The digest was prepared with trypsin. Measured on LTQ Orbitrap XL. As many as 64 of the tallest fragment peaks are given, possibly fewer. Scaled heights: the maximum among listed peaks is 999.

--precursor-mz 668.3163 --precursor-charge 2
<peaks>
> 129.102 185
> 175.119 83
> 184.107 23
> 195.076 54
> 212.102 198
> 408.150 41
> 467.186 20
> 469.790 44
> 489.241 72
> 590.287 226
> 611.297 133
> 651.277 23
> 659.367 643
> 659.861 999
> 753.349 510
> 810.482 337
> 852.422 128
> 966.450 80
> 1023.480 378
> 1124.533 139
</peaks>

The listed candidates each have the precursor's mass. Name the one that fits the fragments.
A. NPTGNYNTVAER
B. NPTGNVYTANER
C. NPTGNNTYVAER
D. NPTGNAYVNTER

It is B, NPTGNVYTANER.

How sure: 0.99
Annotation:
y(1)	175.119
a(2)	184.107
b(2)-NH3	195.076
b(2)	212.102
b(5)-NH3	467.186
y(4)	489.241
y(5)	590.287
y(11) 2+	611.297
y(6)	753.349
y(7)	852.422
y(8)	966.450
y(9)	1023.480
y(10)	1124.533